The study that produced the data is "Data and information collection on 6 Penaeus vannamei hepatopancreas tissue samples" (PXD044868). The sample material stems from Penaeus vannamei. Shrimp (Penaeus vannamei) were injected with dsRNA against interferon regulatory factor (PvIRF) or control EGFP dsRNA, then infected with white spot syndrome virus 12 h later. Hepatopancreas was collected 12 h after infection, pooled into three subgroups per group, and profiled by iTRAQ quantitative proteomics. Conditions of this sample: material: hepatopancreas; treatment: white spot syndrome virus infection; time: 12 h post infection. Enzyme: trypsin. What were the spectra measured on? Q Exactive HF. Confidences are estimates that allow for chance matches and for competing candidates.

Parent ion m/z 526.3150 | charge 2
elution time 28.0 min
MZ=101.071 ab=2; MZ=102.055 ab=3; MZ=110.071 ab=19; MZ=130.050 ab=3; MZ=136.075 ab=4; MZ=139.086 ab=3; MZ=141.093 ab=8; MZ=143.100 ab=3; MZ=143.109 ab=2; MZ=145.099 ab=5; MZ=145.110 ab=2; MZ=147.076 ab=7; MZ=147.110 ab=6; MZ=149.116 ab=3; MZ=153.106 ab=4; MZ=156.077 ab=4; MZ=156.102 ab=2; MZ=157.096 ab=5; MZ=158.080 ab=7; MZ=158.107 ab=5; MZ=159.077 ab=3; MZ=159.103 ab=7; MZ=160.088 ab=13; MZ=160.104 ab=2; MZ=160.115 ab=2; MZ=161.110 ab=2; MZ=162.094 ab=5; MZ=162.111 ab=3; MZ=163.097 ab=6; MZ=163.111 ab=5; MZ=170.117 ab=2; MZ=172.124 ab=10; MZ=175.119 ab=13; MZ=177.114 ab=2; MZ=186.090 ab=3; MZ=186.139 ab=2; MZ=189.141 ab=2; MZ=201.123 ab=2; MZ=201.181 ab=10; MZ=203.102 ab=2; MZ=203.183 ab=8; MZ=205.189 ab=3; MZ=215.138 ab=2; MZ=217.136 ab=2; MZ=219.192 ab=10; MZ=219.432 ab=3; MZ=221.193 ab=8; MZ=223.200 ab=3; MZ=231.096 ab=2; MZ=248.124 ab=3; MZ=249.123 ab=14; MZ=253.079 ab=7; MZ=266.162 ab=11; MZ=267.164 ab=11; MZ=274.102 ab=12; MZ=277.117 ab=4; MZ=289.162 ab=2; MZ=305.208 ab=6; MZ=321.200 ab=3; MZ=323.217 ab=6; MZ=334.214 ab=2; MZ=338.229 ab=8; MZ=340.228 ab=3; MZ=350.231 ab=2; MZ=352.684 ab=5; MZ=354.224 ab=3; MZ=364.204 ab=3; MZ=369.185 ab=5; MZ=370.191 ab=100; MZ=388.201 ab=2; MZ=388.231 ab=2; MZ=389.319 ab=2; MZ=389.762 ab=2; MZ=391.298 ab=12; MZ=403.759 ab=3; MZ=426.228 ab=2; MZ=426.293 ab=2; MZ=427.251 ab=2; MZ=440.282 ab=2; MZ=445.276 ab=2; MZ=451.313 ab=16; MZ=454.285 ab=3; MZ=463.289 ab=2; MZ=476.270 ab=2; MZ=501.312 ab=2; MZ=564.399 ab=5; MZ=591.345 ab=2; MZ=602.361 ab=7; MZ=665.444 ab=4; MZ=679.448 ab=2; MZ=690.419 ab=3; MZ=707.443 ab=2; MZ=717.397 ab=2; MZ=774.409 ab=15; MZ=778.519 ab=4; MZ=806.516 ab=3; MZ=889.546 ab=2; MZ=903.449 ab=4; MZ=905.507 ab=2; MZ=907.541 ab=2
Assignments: 159.077 b2 | 274.102 b3 | 305.208 tag ion | 389.762 y4(2+) | 451.313 y1 | 564.399 y2 | 665.444 y3 | 778.519 y4
Match: TGDLTLK(+304.21) (favoured)
Neutral mass: 1050.615 Da